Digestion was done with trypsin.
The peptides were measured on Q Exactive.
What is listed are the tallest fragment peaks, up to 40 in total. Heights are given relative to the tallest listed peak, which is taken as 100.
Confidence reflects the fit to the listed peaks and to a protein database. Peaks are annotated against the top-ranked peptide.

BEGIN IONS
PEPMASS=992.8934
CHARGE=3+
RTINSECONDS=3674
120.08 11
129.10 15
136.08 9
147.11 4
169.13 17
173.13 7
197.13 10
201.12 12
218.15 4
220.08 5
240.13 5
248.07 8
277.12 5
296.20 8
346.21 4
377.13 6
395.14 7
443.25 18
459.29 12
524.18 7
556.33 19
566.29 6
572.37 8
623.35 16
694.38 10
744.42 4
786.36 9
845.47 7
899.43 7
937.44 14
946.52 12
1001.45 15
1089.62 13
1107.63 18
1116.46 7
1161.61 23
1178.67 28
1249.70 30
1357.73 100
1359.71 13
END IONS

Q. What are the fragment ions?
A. 147.11 -> y(1) +K, 218.15 -> y(2) +A, 346.21 -> y(3) +Q, 459.29 -> y(4) +L, 572.37 -> y(5) +I, 744.42 -> y(7) +GD, 845.47 -> y(8) +T, 946.52 -> y(9) +T, 1161.61 -> y(11) +SQ, 1357.73 -> y(13) +PV, 201.12 -> b(2) +LS, 443.25 -> b(4) +LE, 556.33 -> b(5) +I, 1107.63 -> b(11), 1178.67 -> b(12) +A, 1249.70 -> b(13) +A, 129.10 -> y(1)-H2O, 296.20 -> b(3)-H2O, 1089.62 -> b(11)-H2O, 173.13 -> a(2), 169.13 -> int. PV-CO, 197.13 -> int. PV

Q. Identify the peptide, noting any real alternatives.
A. LSLEIKPAPSAAALGSLPVSQTTGDILQAK (prob. 99%)

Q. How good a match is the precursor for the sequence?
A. Theory gives m/z 992.8920; the error is then +1.4 ppm.

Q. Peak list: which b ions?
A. b2, b4, b5, b11, b12 and b13.

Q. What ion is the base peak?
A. At m/z 1357.73 the ion is y(13), which denotes the last 13 residues (PVSQTTGDILQAK), charge 1+.